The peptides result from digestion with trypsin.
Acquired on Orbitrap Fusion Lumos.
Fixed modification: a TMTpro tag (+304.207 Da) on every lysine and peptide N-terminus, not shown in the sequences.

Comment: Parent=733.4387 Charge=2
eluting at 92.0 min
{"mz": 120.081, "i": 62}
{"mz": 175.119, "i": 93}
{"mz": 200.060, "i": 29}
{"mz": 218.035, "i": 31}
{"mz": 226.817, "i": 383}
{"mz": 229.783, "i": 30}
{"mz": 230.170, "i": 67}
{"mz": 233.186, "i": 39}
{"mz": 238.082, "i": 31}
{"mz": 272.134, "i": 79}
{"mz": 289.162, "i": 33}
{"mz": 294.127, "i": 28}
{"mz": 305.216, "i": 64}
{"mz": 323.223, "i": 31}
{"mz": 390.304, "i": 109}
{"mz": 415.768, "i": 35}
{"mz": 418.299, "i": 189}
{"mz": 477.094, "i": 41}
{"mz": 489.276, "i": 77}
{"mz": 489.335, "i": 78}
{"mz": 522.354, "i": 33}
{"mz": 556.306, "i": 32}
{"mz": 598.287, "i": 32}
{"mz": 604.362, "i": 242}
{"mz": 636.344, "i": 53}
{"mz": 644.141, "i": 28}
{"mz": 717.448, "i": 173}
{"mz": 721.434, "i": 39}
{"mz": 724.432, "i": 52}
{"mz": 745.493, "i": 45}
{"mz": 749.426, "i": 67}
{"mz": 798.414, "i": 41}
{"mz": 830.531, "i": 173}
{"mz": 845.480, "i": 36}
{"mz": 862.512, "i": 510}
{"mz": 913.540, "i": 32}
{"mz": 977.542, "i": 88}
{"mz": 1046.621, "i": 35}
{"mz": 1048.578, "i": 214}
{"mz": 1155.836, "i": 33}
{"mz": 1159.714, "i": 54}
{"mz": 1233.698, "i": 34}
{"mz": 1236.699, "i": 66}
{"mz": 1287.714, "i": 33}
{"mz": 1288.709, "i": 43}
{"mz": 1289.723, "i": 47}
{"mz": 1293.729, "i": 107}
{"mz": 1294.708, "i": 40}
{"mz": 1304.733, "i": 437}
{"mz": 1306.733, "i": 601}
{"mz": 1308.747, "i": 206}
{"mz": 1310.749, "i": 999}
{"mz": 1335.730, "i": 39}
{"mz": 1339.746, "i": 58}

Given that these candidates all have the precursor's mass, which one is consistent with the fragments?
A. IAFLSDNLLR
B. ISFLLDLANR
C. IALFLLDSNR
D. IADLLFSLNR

D
b and y ions with a match: 6 for A, 4 for B, 7 for C and 13 for D.

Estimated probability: 99%
What each peak is:
y1 175.119
y2 289.162
y4 489.276
y5 636.344
y6 749.426
y7 862.512
y8 977.542
y9 1048.578
b1 418.299
b2 489.335
b3 604.362
b4 717.448
b5 830.531
y2-NH3 272.134
y7-NH3 845.480
b7-H2O 1046.621
b8-H2O 1159.714
a1 390.304
precursor-H2O(2+) 724.432
F immonium 120.081
intact tag 305.216